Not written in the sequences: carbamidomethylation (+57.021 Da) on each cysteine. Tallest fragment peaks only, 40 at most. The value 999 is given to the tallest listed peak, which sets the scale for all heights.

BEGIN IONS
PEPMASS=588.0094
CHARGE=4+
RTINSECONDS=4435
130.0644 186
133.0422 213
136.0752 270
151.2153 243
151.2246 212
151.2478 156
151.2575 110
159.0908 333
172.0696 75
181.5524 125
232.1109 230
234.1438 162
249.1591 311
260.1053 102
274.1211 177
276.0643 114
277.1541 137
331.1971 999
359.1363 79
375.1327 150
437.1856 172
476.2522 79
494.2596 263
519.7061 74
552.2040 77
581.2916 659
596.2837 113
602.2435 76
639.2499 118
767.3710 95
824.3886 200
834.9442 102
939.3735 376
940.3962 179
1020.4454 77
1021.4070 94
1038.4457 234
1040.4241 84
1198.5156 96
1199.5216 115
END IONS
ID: YICDSEGNVICVDGWSYPSK
Estimated confidence: 99%
Alternatives: nothing close
PTMs: only the fixed ones
Error: -0.2 ppm
Matched intensity: 66%
Neutral mass: 2348.008 Da
Assigned peaks:
y3: 331.1971
y5: 581.2916
immonium W: 159.0908
a2: 249.1591
immonium Y: 136.0752
y4: 494.2596
internal CV-CO: 232.1109
immonium C(cam): 133.0422
y7: 824.3886
internal IC: 274.1211
b3: 437.1856
y2: 234.1438
internal CVD: 375.1327
b2: 277.1541
y10 M+1: 1199.5216
internal CD: 276.0643
internal CV: 260.1053
y10: 1198.5156
y6: 767.3710
y4-H2O: 476.2522
internal DGW: 359.1363
internal GN: 172.0696

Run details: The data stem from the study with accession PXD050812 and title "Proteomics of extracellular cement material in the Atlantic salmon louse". Organism of origin: Lepeophtheirus salmonis. Experimental condition: material: cement (egg string material); time: adult female; extract: SDS-PAGE gel band at 100 kDa. Digestion: trypsin. Data were collected with HCD fragmentation on Orbitrap Eclipse.